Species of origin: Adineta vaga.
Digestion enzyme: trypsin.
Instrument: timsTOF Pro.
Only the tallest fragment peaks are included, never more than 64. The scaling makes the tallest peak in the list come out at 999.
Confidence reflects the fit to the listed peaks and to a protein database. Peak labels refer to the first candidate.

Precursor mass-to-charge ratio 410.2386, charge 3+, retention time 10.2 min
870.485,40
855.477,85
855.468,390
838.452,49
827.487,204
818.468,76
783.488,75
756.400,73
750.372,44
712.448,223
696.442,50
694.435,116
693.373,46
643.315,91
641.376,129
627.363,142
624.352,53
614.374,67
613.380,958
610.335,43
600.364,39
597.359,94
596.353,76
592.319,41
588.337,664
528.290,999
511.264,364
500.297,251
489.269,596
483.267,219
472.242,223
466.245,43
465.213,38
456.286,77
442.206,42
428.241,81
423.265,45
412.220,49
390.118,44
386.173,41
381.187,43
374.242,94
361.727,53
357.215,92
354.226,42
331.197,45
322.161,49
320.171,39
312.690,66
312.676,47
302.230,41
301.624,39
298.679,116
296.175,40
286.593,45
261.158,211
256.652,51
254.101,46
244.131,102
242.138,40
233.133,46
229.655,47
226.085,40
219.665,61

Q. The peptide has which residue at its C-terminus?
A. The residue is lysine (K).

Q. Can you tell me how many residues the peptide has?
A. The peptide is 10 residues long.

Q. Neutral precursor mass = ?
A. The m/z less the proton mass (1.00728), all multiplied by 3, is 1227.694 Da.

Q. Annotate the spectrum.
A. y2 261.158 | y3 374.242 | y4 489.269 | y5 588.337 | b4 528.290 | b5 641.376 | b7 855.468 | b7^2+ 428.241 | y2-17 244.131 | y3-17 357.215 | y4-17 472.242 | b4-17 511.264 | b5-17 624.352 | b5-17^2+ 312.676 | b7-17 838.452 | a4 500.297 | a5 613.380

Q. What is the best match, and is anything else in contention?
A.
1. RKENIVDLNK (99%)

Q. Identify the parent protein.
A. U6 snRNA-associated Sm-like protein LSm7 (EDS130_LOCUS9306, A0A816HMB7, Adineta ricciae), residues 8 to 17 (not unique: other genes encoding it, 2).

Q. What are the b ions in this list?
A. b4, b5 and b7.